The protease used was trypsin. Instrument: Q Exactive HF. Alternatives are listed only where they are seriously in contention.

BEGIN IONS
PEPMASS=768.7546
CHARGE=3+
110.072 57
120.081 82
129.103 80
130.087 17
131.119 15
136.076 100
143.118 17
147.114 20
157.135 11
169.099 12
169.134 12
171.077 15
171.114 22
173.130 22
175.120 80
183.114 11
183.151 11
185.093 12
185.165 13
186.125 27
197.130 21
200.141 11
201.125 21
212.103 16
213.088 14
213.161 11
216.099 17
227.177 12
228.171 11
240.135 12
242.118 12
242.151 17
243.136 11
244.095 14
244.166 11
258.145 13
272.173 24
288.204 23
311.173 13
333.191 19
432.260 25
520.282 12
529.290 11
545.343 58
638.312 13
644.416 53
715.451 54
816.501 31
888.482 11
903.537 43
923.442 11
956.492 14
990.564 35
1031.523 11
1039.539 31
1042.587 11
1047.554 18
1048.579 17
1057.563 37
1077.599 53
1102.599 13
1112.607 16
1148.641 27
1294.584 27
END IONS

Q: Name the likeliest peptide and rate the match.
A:
1) VKIEVNESGTVASSSTAVIVSAR: 99%

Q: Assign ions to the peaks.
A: y1 (175.120) | b2 (228.171) | internal-GTV-H2O (240.135) | internal-GTV (258.145) | y3 (333.191) | y4 (432.260) | b10-H2O^2+ (520.282) | b10^2+ (529.290) | y5 (545.343) | y6 (644.416) | y7 (715.451) | y8 (816.501) | y9 (903.537) | y10 (990.564) | b10-H2O (1039.539) | b10 (1057.563) | y11 (1077.599) | y12 (1148.641)